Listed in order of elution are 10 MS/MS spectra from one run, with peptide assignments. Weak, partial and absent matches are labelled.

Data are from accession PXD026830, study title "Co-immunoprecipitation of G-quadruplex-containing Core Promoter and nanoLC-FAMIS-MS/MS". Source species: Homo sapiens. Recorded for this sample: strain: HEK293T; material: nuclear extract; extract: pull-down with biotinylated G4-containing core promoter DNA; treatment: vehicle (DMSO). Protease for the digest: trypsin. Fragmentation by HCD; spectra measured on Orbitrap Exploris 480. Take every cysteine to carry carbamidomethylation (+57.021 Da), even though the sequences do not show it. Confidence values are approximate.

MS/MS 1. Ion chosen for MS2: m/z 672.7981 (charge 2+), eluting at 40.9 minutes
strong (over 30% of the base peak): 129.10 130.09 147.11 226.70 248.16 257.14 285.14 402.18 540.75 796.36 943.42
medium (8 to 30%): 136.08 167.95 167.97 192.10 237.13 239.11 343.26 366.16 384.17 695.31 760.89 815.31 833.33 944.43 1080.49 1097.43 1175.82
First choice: YTHFTCATDTK, high, 99%
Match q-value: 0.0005
Precursor neutral mass: 1343.582 Da
Cleavage: one end was not made by the enzyme
Order taken from the database: Y1-T2, C6-D9
Ions assigned: 129.10 y1-18, 130.09 y1-17, 136.08 Imm-Y, 147.11 y1, 237.13 a2, 239.11 internal-TH, 248.16 y2, 257.14 internal-HF-28, 285.14 internal-HF, 384.17 b3-18, 402.18 b3, 540.75 y9^2, 695.31 y6, 796.36 y7, 943.42 y8, 1080.49 y9, 1097.43 b9

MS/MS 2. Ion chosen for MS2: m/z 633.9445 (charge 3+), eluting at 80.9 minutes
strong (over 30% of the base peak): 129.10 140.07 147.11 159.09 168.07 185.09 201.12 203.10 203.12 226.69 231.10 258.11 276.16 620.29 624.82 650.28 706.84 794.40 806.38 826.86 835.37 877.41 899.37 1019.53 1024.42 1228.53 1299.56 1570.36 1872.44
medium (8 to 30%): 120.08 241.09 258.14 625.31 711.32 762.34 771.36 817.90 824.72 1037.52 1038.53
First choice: TEEQIAAEEAWNETEK + a sodium ion in place of a proton (+21.982 Da) (site open), low, 40%; something else, low, 60%
Precursor neutral mass: 1898.812 Da
Ions assigned: 129.10 y1-18, 147.11 y1, 159.09 Imm-W, 203.10 a2, 231.10 b2, 258.14 y2-18, 276.16 y2, 620.29 y5, 650.28 y11^2, 706.84 y12^2, 762.34 y13-17^2, 806.38 y6, 826.86 y14-17^2, 835.37 y14^2, 877.41 y7, 1228.53 y10, 1299.56 y11

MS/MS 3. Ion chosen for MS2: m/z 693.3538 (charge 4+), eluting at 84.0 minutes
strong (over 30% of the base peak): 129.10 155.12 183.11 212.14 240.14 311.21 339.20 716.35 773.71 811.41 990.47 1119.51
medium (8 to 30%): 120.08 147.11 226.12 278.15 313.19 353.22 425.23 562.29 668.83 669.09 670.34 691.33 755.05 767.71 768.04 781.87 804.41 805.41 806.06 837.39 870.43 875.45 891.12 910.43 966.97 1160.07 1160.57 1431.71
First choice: VGTVIGS[-18.0106]NKLEQMPSKEDAIEHFMK, low, 40%; VGT[-18.0106]VIGSNKLEQMPSKEDAIEHFMK, very low, 35%; something else, very low, 25%
The fragments leave the site open.
Precursor neutral mass: 2769.386 Da
Ions assigned for the first candidate: 120.08 Imm-F, 129.10 a2, 147.11 y1, 240.14 b3-18, 278.15 y2, 313.19 internal-PSK, 339.20 b4-18, 425.23 y3, 562.29 y4, 691.33 y5, 716.35 y12^2, 767.71 y20^3, 768.04 y20^3 13C, 781.87 y13^2, 804.41 y6, 805.41 y21^3, 837.39 y14-17^2, 875.45 y7, 891.12 y24^3, 910.43 y15^2, 966.97 y16^2, 990.47 y8, 1119.51 y9, 1431.71 y12

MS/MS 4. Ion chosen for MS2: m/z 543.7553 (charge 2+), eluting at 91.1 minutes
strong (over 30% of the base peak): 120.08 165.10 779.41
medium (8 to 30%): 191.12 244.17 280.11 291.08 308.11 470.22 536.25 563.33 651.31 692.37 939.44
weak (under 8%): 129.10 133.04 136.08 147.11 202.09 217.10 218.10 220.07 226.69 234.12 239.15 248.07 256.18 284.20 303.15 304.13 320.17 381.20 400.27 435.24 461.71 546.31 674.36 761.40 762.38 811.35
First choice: FCSEYRPK, high, 99%
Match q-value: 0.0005
Precursor neutral mass: 1085.496 Da
Cleavage: one end was not made by the enzyme
Order taken from the database: none
Ions assigned: 120.08 Imm-F, 129.10 y1-18, 133.04 Imm-C(cam), 136.08 Imm-Y, 147.11 y1, 220.07 internal-CS-28, 244.17 y2, 248.07 internal-CS, 280.11 a2, 308.11 b2, 320.17 internal-YR, 381.20 y6-18^2, 400.27 y3, 461.71 y7-17^2, 470.22 y7^2, 536.25 internal-SEYR, 546.31 y4-17, 563.33 y4, 674.36 y5-18, 692.37 y5, 761.40 y6-18, 762.38 y6-17, 779.41 y6, 939.44 y7

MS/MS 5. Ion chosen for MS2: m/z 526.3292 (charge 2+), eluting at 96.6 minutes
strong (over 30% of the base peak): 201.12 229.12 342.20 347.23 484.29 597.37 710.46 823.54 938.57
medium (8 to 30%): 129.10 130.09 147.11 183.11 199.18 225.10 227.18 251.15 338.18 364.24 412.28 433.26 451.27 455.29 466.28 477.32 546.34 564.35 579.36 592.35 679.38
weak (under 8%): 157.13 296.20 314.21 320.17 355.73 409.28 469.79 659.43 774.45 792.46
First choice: LDIIIHSLK, high, 99%
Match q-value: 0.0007
Protein: X-ray repair cross-complementing protein 5 (XRCC5, P13010)
Precursor neutral mass: 1050.644 Da
Cleavage: one end was not made by the enzyme
Order taken from the database: none
Ions assigned: 129.10 y1-18, 130.09 y1-17, 147.11 y1, 199.18 internal-II-28, 201.12 a2, 225.10 internal-HS, 227.18 internal-II, 229.12 b2, 251.15 internal-IH, 314.21 a3, 320.17 internal-IHS-18, 338.18 internal-IHS, 342.20 b3, 347.23 y3, 355.73 y6^2, 364.24 internal-IIH, 412.28 y7^2, 451.27 internal-IIHS, 455.29 b4, 466.28 y4-18, 469.79 y8^2, 477.32 internal-IIIH, 484.29 y4, 579.36 y5-18, 597.37 y5, 710.46 y6, 774.45 b7-18, 792.46 b7, 823.54 y7, 938.57 y8

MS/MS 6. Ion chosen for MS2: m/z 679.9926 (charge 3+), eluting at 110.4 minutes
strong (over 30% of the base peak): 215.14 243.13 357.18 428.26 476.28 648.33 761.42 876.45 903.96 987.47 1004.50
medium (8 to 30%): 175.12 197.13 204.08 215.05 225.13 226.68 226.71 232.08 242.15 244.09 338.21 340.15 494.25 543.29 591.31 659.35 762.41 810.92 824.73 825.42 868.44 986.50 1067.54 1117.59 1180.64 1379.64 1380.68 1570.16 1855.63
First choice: ACADATLSQITNNIDPVGR, carrying a sodium ion in place of a proton (+21.982 Da) at an undetermined site, low, 40%; something else, low, 60%
Precursor neutral mass: 2036.956 Da
Ions assigned: 175.12 y1, 204.08 a2, 232.08 b2, 428.26 y4, 810.92 y15^2, 868.44 y16^2, 903.96 y17^2

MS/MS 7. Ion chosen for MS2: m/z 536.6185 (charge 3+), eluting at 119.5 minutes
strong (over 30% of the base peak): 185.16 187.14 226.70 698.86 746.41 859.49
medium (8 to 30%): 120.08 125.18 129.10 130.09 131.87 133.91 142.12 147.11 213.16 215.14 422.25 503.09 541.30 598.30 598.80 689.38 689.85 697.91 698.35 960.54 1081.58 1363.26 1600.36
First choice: IVEANPLLEAFGNAK, carrying a sodium ion in place of a proton (+21.982 Da) at an undetermined site, low, 40%; something else, low, 60%
Precursor neutral mass: 1606.834 Da
Ions assigned: 120.08 Imm-F, 129.10 y1-18, 130.09 y1-17, 147.11 y1, 185.16 a2, 213.16 b2, 541.30 y10^2, 598.30 y11^2, 598.80 y11^2 13C, 698.35 y13^2, 698.86 y13^2 13C, 1081.58 y10

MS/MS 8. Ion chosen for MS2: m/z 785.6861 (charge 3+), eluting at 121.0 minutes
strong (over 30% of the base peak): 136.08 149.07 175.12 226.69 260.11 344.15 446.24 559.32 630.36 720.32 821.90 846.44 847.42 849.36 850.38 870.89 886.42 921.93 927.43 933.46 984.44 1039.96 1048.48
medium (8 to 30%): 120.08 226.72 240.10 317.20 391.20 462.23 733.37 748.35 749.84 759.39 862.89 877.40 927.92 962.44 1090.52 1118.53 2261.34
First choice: MQQNIQELEEQLEEEESAR + a sodium ion in place of a proton (+21.982 Da) (site open), fairly high, 90%
Protein: Myosin-9 (MYH9, P35579)
Precursor neutral mass: 2354.036 Da
Ions assigned: 175.12 y1, 260.11 b2, 462.23 y4, 720.32 y6, 849.36 y7, 870.89 y14^2, 927.43 y15^2, 962.44 y8, 984.44 y16^2, 1039.96 y17-17^2, 1048.48 y17^2, 1090.52 y9

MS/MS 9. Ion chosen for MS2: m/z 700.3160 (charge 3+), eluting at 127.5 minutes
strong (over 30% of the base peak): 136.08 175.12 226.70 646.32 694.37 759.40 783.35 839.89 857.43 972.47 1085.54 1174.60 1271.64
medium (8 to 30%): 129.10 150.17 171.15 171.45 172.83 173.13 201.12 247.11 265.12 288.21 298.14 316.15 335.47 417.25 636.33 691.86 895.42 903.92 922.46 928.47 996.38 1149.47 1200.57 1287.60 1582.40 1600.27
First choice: EYQLNDSAAYYLNDLER + a sodium ion in place of a proton (+21.982 Da) (site open), fairly high, 90%
Protein: Guanine nucleotide-binding protein G(i) subunit alpha-2 (GNAI2, P04899)
Precursor neutral mass: 2097.926 Da
Ions assigned: 136.08 Imm-Y, 175.12 y1, 265.12 a2, 417.25 y3, 646.32 y5, 759.40 y6, 783.35 y13^2, 839.89 y14^2, 895.42 y15-17^2, 903.92 y15^2, 922.46 y7, 1085.54 y8

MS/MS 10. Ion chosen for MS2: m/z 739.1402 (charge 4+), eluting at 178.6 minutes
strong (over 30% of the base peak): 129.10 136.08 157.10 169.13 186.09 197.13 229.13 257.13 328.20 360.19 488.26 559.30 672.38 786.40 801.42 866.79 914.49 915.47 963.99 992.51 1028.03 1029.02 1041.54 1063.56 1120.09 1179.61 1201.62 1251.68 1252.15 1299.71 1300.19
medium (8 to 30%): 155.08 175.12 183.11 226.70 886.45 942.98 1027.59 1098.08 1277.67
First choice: VGAGAPVYLAAVLEYLTAEILELAGNAAR plus a potassium ion in place of a proton (+37.956 Da), site not determined, fairly high, 90%
Precursor neutral mass: 2952.532 Da
Ions assigned: 129.10 a2, 136.08 Imm-Y, 157.10 b2, 169.13 internal-PV-28, 175.12 y1, 186.09 internal-NA, 197.13 internal-PV, 229.13 y2-17, 257.13 internal-NAA, 360.19 internal-PVY, 488.26 y5, 559.30 y6, 672.38 y7, 801.42 y8, 942.98 y17^2, 992.51 y18^2, 1027.59 y10, 1028.03 y19^2, 1063.56 y20^2, 1120.09 y21^2, 1201.62 y22^2